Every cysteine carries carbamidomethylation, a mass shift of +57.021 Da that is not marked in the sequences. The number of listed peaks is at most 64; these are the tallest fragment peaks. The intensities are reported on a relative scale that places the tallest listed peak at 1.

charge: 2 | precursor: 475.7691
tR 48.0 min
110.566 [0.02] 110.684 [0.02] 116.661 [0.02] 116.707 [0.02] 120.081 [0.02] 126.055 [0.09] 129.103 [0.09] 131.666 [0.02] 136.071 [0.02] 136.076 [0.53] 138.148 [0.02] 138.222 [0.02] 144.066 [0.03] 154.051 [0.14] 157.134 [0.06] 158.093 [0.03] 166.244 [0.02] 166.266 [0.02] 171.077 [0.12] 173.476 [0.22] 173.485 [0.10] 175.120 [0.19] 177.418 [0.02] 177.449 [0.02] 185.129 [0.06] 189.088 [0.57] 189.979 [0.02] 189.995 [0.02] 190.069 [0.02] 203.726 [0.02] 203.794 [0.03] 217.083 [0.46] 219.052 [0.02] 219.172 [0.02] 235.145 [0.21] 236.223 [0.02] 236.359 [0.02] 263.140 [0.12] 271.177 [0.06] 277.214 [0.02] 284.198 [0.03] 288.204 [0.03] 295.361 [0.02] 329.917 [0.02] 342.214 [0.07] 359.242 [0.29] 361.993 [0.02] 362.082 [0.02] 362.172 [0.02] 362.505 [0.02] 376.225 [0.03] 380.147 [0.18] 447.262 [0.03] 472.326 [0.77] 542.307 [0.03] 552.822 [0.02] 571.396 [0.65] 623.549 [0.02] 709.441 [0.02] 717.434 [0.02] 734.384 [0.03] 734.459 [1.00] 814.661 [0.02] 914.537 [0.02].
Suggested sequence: SEYVLAIR [99%]
Mods: none; Chemical formula: C43H71N11O13; Monoisotopic mass: 949.5233 Da; Precursor mass error: +0.4 ppm; Matched intensity: 78%; Bonds covered: 6 of 7; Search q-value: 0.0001; Protein match: Aspartate--tRNA(Asp/Asn) ligase (aspS, Q725Q7); Protein positions: 88-95; Protein's organism: Nitratidesulfovibrio vulgaris; Observed mass: 949.524 Da
Ions assigned: 136.076 = Imm-Y, 157.134 = int LA-CO, 158.093 = y1-NH3, 175.120 = y1, 185.129 = int LA, 189.088 = a2, 217.083 = b2, 235.145 = int YV-CO, 263.140 = int YV, 271.177 = y2-NH3, 284.198 = int VLA, 288.204 = y2, 342.214 = y3-NH3, 359.242 = y3, 376.225 = int YVL, 380.147 = b3, 447.262 = int YVLA, 472.326 = y4, 571.396 = y5, 717.434 = y6-NH3, 734.459 = y6

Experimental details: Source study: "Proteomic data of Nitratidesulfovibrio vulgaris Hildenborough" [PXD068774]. The sample originates from Nitratidesulfovibrio vulgaris str. Hildenborough. Proteins were digested with trypsin. Instrument: Orbitrap Fusion, HCD.